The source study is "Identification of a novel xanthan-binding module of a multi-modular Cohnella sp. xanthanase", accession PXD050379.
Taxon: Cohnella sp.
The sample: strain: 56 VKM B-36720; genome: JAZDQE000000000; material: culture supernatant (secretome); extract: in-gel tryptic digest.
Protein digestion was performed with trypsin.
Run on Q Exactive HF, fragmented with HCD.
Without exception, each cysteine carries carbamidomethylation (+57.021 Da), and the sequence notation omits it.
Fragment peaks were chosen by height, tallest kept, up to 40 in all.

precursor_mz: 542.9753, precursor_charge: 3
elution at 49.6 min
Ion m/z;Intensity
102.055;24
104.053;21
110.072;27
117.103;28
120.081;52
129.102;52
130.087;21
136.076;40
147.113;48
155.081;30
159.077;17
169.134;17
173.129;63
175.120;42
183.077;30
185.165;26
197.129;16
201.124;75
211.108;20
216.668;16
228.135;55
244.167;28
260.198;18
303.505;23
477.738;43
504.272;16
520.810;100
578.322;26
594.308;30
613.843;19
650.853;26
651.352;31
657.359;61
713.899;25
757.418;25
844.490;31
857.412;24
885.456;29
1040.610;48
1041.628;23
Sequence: ISLSADPVEEIKVAR, very high
Theoretical neutral mass: 1625.8988 Da
Cleavages seen: 8 of 14
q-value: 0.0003
Protein match: 4-hydroxy-3-methylbut-2-en-1-yl diphosphate synthase (flavodoxin) (ispG, A0ABT6TG76)
Protein positions: 233-247
Neutral mass: 1625.904 Da
Order not fixed by the main ion series: P7-V8, E9-A14
Peak assignments: 102.055 is immonium E, 173.129 is a2, 175.120 is y1, 201.124 is b2, 520.810 is y9++, 578.322 is y10++, 613.843 is y11++, 657.359 is y12++, 713.899 is y13++, 757.418 is y14++, 844.490 is y7, 1040.610 is y9